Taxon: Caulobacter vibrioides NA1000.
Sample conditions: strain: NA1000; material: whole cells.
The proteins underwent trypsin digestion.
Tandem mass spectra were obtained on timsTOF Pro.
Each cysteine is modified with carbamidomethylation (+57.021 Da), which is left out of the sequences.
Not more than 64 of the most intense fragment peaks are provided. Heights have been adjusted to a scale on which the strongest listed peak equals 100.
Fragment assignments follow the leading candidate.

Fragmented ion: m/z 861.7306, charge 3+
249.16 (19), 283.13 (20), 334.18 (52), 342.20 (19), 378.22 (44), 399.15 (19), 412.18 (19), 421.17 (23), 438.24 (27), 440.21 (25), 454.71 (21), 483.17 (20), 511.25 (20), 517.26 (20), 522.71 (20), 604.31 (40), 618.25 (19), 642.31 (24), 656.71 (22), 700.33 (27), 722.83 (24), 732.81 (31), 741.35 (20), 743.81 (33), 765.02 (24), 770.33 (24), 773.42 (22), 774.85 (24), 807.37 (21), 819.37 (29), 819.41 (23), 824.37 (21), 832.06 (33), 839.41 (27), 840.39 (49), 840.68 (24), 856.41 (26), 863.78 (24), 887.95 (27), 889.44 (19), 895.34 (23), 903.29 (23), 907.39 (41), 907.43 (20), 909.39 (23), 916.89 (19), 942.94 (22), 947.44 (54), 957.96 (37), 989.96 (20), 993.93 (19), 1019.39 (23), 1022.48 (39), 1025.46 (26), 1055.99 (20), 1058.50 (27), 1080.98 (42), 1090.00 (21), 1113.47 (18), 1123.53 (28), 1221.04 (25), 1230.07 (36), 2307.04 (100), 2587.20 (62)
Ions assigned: 2307.04 = y23, 334.18 = b3, 840.39 = p-CH4SO+++, 1080.98 = y21-H2O++, 907.39 = y9, 957.96 = y19-CH4SO++, 732.81 = b14++, 819.37 = y16++, 438.24 = y4, 1025.46 = y20++, 774.85 = y15-H2O++, 942.94 = b18++, 1090.00 = y21++, 989.96 = y19++, 399.15 = int HGGM[Oxidation], 249.16 = a2
Candidate sequences: {"YLGAEAGFHACEASVLAHGGM[Oxidation]GYAK": "90%"}
PTMs: oxidation on M21 | Elemental formula: C113H167N31O35S2 | Calculated monoisotopic mass: 2582.1682 Da | Precursor error: +0.7 ppm | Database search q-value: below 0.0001 | Source protein: Acyl-CoA dehydrogenase (CCNA_02413, A0A0H3CC12)